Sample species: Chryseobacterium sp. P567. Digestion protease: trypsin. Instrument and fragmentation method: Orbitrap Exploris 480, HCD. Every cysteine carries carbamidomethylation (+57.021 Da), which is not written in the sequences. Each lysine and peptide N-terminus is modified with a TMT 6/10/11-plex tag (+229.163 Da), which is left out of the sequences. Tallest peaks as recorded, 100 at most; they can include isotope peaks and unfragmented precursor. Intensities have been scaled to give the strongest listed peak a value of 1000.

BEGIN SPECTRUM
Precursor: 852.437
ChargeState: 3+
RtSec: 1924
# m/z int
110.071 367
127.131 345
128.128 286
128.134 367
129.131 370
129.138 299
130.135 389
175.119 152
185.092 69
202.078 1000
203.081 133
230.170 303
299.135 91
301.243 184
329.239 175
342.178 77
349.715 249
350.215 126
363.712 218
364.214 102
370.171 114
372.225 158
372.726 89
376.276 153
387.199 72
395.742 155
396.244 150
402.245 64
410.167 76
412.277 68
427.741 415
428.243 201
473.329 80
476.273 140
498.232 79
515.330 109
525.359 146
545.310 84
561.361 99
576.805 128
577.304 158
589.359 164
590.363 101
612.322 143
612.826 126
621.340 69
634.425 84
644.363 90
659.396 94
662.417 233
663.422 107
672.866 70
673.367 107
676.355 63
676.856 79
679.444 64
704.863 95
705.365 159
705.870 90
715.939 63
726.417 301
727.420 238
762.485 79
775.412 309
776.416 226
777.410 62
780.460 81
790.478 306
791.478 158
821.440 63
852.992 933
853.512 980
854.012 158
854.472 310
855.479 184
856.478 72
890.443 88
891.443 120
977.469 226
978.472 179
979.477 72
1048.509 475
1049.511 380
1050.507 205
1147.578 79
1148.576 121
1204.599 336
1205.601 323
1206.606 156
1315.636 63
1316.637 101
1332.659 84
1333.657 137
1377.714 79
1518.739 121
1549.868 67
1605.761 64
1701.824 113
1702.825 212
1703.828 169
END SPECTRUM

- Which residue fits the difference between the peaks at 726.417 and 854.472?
  The distance between the peaks is 128.055, which fits the residue mass of glutamine (Q), 128.059.

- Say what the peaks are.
  175.119  y1+
402.245  y3+
515.330  y4+
775.412  y6+
890.443  y7+
977.469  y8+
1048.509  y9+
1147.578  y10+
1204.599  y11+
1332.659  y12+
1701.824  y17+
329.239  b1+
476.273  b2+
589.359  b3+
726.417  b4+
363.712  b4++
854.472  b5+
427.741  b5++
576.805  b9++
612.322  b10++
676.355  b11++
704.863  b12++
1315.636  y12-NH3+
412.277  b2-CH4SO+
525.359  b3-CH4SO+
662.417  b4-CH4SO+
790.478  b5-CH4SO+
301.243  a1+
561.361  a3+
185.092  PS internal
299.135  PSGG internal
370.171  QPSG internal
498.232  PSGGAQ internal
110.071  imm(H)
230.170  cleaved tag
127.131  tag reporter
128.128  tag reporter
128.134  tag reporter
129.131  tag reporter
129.138  tag reporter
130.135  tag reporter
364.214  b4++ isotope
428.243  b5++ isotope
577.304  b9++ isotope
590.363  b3+ isotope
612.826  b10++ isotope
663.422  b4-CH4SO+ isotope
676.856  b11++ isotope
705.365  b12++ isotope
705.870  b12++ 2nd isotope
727.420  b4+ isotope
776.416  y6+ isotope
791.478  b5-CH4SO+ isotope
855.479  b5+ isotope
856.478  b5+ 2nd isotope
978.472  y8+ isotope
979.477  y8+ 2nd isotope
1049.511  y9+ isotope
1050.507  y9+ 2nd isotope
1205.601  y11+ isotope
1206.606  y11+ 2nd isotope
1316.637  y12-NH3+ isotope
1702.825  y17+ isotope
1703.828  y17+ 2nd isotope

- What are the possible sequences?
  VM[Oxidation]IHQPSGGAQGVASDMEINLR (prob. 99%)